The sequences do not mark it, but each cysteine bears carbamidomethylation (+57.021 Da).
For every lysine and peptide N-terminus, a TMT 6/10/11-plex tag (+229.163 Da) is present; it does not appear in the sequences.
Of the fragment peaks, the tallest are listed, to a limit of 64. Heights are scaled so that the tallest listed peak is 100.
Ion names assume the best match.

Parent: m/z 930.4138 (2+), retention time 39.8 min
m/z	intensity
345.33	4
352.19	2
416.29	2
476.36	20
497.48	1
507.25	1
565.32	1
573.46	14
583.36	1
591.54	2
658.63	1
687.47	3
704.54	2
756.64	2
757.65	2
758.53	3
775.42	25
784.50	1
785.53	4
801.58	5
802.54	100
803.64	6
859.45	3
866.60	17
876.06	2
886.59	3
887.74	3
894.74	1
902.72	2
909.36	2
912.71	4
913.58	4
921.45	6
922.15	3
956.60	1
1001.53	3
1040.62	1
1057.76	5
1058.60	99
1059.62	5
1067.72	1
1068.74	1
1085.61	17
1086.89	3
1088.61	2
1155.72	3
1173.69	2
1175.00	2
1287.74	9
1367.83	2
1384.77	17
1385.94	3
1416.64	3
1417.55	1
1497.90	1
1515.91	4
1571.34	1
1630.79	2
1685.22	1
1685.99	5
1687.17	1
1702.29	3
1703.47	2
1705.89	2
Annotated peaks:
y3 +WDR: 476.36
y4 +D: 591.54
y6 +PS: 775.42
y8 +PE: 1001.53
y9 +G: 1058.60
y11 +ND: 1287.74
y12 +E: 1416.64
y13 +V: 1515.91
b1 +D: 345.33
b3 +VE: 573.46
b4 +N: 687.47
b5 +D: 802.54
b6 +G: 859.45
b7 +P: 956.60
b8 +E: 1085.61
b11 +PSD: 1384.77
b13 +WD: 1685.99
y7-H2O: 886.59
y9-H2O: 1040.62
y10-H2O: 1155.72
b5-H2O: 784.50
b5-NH3: 785.53
b11-NH3: 1367.83
p-H2O^2+: 921.45
b5 isotope: 803.64
y9 isotope: 1059.62
b11 isotope: 1385.94
y12 isotope: 1417.55
b13 isotope: 1687.17
Plausible peptides: {"DVENDGPEPSDWDR": 0.99}
Modified residues: only the fixed ones
Monoisotopic mass: 1858.8172 Da
Backbone bonds with an ion: 11 of 13
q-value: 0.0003
Protein's organism: Mus musculus
Neutral mass: 1858.813 Da
Residues the ladder does not order: P9-S10, W12-D13

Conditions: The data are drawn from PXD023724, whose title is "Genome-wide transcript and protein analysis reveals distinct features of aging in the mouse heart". Taxon: Mus musculus. Conditions of this sample: strain: Diversity Outbred; material: heart; mixed in run: 10 mice of ages 6, 12 and 18 months, both sexes. Cleaved with trypsin. These are CID spectra acquired on Orbitrap Fusion. Fragment tolerance: 0.5 m/z.